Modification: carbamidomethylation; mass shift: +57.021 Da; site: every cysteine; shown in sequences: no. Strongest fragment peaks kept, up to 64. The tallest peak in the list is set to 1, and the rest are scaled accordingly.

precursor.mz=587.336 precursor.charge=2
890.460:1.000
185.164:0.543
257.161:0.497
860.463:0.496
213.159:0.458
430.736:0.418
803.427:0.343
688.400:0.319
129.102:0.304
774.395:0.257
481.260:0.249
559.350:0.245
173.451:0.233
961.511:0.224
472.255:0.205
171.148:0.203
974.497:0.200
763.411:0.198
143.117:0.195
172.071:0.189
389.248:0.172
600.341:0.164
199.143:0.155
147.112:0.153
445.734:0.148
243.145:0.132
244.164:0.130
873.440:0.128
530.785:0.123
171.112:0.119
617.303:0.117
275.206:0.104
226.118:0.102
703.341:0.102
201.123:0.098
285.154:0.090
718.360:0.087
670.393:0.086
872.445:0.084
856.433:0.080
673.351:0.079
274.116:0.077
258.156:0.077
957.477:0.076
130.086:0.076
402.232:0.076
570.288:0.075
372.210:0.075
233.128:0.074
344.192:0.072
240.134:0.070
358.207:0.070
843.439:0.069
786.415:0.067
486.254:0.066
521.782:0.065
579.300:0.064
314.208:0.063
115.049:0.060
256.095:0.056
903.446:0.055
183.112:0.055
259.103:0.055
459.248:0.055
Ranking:
1. IVTPYKNNPK, near certain
Modified residues: none
Chemical formula: C54H88N14O15
Calculated monoisotopic mass: 1172.6554 Da
Intensity explained: 38%
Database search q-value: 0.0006
Protein: glutamate formimidoyltransferase (ftcD, D5RBK0)
Location: 23-32
Taxon: Fusobacterium nucleatum
Neutral mass: 1172.657 Da
Order not shown by the fragments: none
Explained peaks: 129.102 [y1-H2O+], 130.086 [y1-NH3+], 147.112 [y1+], 185.164 [a2+], 213.159 [b2+], 244.164 [y2+], 314.208 [b3+], 358.207 [y3+], 430.736 [y7++], 472.255 [y4+], 481.260 [y8++], 521.782 [y9-H2O++], 530.785 [y9++], 600.341 [y5+], 617.303 [internal PYKNN], 763.411 [y6+], 843.439 [y7-NH3+], 860.463 [y7+], 961.511 [y8+]
Another precursor seems to contribute: GGGLSDEGLNKK, charge 2, m/z 587.81; its peaks: 115.049 [b2+], 172.071 [b3+], 275.206 [y2+], 285.154 [b4+], 389.248 [y3+], 688.400 [y6+], 803.427 [y7+], 890.460 [y8+]

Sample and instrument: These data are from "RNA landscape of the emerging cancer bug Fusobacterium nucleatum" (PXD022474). Taxonomy: Fusobacterium nucleatum subsp. nucleatum ATCC 23726. Sample conditions: strain: ATCC 23726. Peptides were generated by digestion with trypsin. Fragmentation: HCD; instrument: Orbitrap Fusion.